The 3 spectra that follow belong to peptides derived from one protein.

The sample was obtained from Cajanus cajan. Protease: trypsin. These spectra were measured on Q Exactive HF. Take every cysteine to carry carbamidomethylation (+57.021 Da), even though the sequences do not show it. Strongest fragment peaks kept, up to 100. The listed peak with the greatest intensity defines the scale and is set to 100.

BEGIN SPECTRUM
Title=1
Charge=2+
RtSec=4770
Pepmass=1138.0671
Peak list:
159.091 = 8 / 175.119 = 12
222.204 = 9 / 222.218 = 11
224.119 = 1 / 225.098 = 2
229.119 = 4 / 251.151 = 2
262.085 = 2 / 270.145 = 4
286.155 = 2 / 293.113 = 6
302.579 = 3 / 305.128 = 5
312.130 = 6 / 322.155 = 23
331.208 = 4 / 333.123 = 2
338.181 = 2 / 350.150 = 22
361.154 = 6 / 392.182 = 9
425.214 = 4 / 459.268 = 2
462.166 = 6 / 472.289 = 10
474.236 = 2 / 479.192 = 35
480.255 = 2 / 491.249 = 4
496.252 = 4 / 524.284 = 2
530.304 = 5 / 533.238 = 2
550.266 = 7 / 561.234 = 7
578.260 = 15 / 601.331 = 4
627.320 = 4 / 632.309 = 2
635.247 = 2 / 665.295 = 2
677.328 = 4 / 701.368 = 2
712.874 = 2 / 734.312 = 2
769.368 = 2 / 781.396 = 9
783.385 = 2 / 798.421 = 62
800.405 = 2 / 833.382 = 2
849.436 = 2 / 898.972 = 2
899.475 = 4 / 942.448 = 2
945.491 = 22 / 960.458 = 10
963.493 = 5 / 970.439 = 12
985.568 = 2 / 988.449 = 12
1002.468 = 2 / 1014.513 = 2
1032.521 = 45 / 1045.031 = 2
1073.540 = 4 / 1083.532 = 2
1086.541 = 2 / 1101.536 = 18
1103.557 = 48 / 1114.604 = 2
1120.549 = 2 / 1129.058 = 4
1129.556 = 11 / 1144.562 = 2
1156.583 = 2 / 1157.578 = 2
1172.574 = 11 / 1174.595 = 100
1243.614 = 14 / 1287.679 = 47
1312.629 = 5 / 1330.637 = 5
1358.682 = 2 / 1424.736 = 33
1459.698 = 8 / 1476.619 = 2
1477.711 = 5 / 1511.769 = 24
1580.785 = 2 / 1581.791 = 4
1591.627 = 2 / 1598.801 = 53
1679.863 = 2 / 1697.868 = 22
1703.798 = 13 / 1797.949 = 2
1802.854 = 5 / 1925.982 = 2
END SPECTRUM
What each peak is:
m/z 1174.60: y12
m/z 798.42: y8
m/z 1598.80: y16
m/z 1103.56: y11
m/z 1287.68: y13
m/z 1032.52: y10
m/z 479.19: b3
m/z 1424.74: y14
m/z 1511.77: y15
m/z 322.16: a2
m/z 350.15: b2
m/z 945.49: y9
m/z 1697.87: y17
m/z 1101.54: b9
m/z 578.26: b4
m/z 1243.61: b11
m/z 988.45: b8
m/z 970.44: b8-H2O
m/z 175.12: y1
m/z 1172.57: b10
m/z 1129.56: prec-NH3^2+
m/z 960.46: a8
m/z 392.18: YEV internal
m/z 781.40: y8-NH3
m/z 1459.70: b13-H2O
m/z 159.09: imm. W
m/z 550.27: a4
m/z 293.11: YE internal
m/z 312.13: SSH internal
m/z 1330.64: b12
m/z 530.30: y5
m/z 963.49: y19^2+
m/z 1477.71: b13
m/z 1312.63: b12-H2O
m/z 677.33: b5
m/z 425.21: SSHL internal
m/z 331.21: y3
m/z 491.25: YEVV internal
m/z 229.12: EV internal
m/z 1129.06: prec-H2O^2+
m/z 1073.54: a9
m/z 627.32: y6-NH3
m/z 1581.79: y16-H2O M+1
m/z 899.48: y18^2+ M+1
m/z 701.37: y7
m/z 898.97: y18^2+
m/z 338.18: SHL internal
m/z 1925.98: y19
m/z 1580.79: y16-H2O
m/z 833.38: b7-H2O
m/z 849.44: y17^2+
m/z 1045.03: y20^2+
m/z 459.27: y4
m/z 1083.53: b9-H2O
m/z 1086.54: y11-NH3
m/z 712.87: y14^2+
m/z 1157.58: y12-NH3
m/z 1156.58: y12-H2O
m/z 225.10: SH internal
m/z 251.15: HL internal
m/z 1014.51: y10-H2O
m/z 1679.86: y17-H2O
Candidate: WYEVVSSHLAASFPGNAQGVR, 99%

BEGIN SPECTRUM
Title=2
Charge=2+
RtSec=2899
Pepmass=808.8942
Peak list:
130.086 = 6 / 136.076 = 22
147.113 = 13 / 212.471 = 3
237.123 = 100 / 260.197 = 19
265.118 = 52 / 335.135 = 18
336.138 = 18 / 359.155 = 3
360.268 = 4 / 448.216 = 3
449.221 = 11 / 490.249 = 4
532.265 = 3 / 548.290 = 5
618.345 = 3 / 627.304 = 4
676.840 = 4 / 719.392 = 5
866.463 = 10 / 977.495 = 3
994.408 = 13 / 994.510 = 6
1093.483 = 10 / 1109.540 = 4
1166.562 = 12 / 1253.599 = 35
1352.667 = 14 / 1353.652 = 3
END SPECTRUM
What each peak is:
m/z 237.12: a2
m/z 265.12: b2
m/z 1253.60: y11
m/z 136.08: imm. Y
m/z 260.20: y2
m/z 1352.67: y12
m/z 147.11: y1
m/z 1166.56: y10
m/z 866.46: y7
m/z 130.09: y1-NH3
m/z 719.39: y6
m/z 1109.54: y9
m/z 627.30: y11^2+
m/z 490.25: y4
m/z 676.84: y12^2+
m/z 618.35: y5
m/z 359.16: KDD internal
m/z 977.50: y8-NH3
Candidate: TYVSGDQFTKDDIK, 99%

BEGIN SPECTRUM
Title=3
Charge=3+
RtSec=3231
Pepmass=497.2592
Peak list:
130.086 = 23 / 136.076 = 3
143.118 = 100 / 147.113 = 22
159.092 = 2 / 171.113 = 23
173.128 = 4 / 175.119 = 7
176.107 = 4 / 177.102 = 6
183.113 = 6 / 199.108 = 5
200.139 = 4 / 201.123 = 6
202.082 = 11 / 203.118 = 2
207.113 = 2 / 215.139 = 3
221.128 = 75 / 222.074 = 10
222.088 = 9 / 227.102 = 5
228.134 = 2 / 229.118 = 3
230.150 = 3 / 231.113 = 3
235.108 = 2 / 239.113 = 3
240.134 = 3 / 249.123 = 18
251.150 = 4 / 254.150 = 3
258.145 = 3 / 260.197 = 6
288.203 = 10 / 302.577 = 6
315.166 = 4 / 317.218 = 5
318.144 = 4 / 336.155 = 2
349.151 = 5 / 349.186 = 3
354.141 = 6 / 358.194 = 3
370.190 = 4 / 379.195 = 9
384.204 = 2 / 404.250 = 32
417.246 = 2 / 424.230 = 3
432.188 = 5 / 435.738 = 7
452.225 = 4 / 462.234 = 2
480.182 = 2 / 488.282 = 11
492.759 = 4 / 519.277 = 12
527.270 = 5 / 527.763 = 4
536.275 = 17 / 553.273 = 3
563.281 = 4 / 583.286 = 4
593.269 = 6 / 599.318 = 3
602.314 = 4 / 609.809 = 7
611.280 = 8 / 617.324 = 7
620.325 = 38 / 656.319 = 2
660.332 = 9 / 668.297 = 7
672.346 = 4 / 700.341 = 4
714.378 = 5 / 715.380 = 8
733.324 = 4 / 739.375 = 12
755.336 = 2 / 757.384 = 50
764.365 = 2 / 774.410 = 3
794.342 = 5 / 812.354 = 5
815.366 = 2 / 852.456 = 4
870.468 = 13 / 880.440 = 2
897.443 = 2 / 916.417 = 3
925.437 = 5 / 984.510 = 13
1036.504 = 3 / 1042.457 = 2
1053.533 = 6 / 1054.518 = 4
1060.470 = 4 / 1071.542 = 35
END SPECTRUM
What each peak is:
m/z 143.12: a2
m/z 221.13: TF-CO internal
m/z 757.38: y7
m/z 620.33: y6
m/z 1071.54: y10
m/z 404.25: y4
m/z 171.11: b2
m/z 130.09: y1-NH3
m/z 147.11: y1
m/z 249.12: TF internal
m/z 536.28: y10^2+
m/z 984.51: y9
m/z 870.47: y8
m/z 739.38: y7-H2O
m/z 519.28: y5
m/z 202.08: SN internal
m/z 379.20: y7^2+
m/z 660.33: y12^2+
m/z 715.38: b7-H2O
m/z 609.81: y11^2+
m/z 435.74: y8^2+
m/z 201.12: VT internal
m/z 354.14: HTD internal
m/z 183.11: VT-H2O internal
m/z 1053.53: y10-H2O
m/z 260.20: y2
m/z 527.27: y10-H2O^2+
m/z 349.15: FSN internal
m/z 317.22: y3
m/z 527.76: y10-NH3^2+
m/z 318.14: TFS-H2O internal
m/z 452.23: SNLH internal
m/z 370.19: y7-H2O^2+
m/z 1054.52: y10-NH3
m/z 200.14: NL-CO internal
m/z 315.17: SNL internal
m/z 602.31: y6-H2O
m/z 251.15: LH internal
m/z 173.13: VT-CO internal
m/z 492.76: y9^2+
m/z 852.46: y8-H2O
m/z 240.13: SGL-H2O internal
m/z 254.15: b3-H2O
m/z 231.11: TF-H2O internal
m/z 258.15: SGL internal
m/z 239.11: HT internal
m/z 235.11: FS internal
m/z 462.23: FSNL internal
m/z 336.16: TFS internal
m/z 228.13: NL internal
m/z 207.11: FS-CO internal
Candidate: AVTFSNLHTDSGLK, 99%

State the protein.
Elongation factor 1-beta 1 (KK1_016497, A0A151T4L0).

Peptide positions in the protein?
AVTFSNLHTDSGLK (2-15), TYVSGDQFTKDDIK (25-38), WYEVVSSHLAASFPGNAQGVR (57-77).

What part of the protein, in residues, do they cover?
22% (49 of 221 residues).